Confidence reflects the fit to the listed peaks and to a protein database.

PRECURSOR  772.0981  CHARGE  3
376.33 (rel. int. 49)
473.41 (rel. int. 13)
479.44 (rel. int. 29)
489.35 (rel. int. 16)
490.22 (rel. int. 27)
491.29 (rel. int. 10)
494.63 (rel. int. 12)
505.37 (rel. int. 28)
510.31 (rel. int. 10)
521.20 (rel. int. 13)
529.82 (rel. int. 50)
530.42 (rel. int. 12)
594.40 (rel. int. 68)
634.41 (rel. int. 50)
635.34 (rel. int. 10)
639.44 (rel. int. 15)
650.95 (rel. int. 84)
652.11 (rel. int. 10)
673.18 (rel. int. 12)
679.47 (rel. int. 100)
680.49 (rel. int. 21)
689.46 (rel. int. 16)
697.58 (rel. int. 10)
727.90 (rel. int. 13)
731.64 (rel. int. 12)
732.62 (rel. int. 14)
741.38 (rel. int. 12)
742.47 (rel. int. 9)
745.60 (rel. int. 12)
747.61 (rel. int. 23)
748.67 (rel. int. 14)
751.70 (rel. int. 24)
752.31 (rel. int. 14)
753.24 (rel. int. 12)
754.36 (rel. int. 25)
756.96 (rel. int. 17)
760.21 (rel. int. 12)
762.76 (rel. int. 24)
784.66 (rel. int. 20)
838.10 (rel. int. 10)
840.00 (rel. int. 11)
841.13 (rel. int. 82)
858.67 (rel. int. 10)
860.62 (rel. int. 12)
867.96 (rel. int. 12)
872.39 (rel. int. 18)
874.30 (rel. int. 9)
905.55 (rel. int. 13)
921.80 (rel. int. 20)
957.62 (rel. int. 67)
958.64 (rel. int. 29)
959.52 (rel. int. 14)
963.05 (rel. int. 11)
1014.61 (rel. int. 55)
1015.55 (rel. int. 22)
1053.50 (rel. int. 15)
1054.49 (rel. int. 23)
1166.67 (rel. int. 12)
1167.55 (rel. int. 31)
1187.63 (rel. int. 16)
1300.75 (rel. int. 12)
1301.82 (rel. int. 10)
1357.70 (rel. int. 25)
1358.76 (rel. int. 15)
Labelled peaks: y1 at 376.33; y2 at 505.37; y3 at 634.41; y4 at 747.61; y5 at 860.62; y6 at 957.62; y6 2+ at 479.44; y7 at 1014.61; b8 2+ at 529.82; b9 at 1187.63; b9 2+ at 594.40; b10 at 1300.75; b10 2+ at 650.95; b11 at 1357.70; b11 2+ at 679.47; b12 2+ at 727.90; b13 2+ at 784.66; b14 2+ at 841.13; b15 2+ at 905.55; y3 M+1 at 635.34; y4 M+1 at 748.67; y6 M+1 at 958.64; y7 M+1 at 1015.55; b10 M+1 at 1301.82; b11 M+1 at 1358.76
Match: (tmt)-EADTVELAELGPLLEEK(tmt)
Chance of being right: 0.99
Mods: a TMT 6/10/11-plex tag on the N-terminus and a TMT 6/10/11-plex tag on K17 | Monoisotopic mass: 2313.2721 Da | Error: +0.2 ppm | Neutral mass: 2313.272 Da | Order not shown by the fragments: E1-A8

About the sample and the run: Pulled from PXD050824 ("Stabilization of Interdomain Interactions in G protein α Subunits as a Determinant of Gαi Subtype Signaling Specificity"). In terms of species, the sample is from Homo sapiens. Enzymatic digestion was performed using trypsin. The measurements used Orbitrap Fusion as the mass spectrometer and CID for fragmentation. Low-resolution MS/MS; allow 0.5 m/z on fragment masses.